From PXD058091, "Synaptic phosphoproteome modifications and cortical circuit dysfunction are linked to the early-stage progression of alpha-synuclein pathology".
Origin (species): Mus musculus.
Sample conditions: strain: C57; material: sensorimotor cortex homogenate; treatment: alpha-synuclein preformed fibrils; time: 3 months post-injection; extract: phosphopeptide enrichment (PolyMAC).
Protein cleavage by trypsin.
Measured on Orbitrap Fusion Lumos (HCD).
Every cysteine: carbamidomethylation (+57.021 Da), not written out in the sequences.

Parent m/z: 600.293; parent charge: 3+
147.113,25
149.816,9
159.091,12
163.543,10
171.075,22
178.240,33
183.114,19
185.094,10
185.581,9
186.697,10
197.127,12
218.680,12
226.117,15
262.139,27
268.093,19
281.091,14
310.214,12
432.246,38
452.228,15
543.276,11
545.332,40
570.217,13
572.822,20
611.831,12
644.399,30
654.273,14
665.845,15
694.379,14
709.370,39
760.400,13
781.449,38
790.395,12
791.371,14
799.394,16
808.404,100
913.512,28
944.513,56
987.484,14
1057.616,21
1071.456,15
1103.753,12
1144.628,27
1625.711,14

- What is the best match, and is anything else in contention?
  LS(+79.97)TSGESLYHVLGLDK (confidence 0.98)

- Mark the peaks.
  y(1) at 147.113; b(2)-H3PO4 at 183.114; y(2) at 262.139; b(2) at 281.091; y(4) at 432.246; y(5) at 545.332; y(10)++ at 572.822; y(6) at 644.399; y(12)++ at 665.845; y(13)++ at 709.370; y(7) at 781.449; y(8) at 944.513; y(9) at 1057.616; y(10) at 1144.628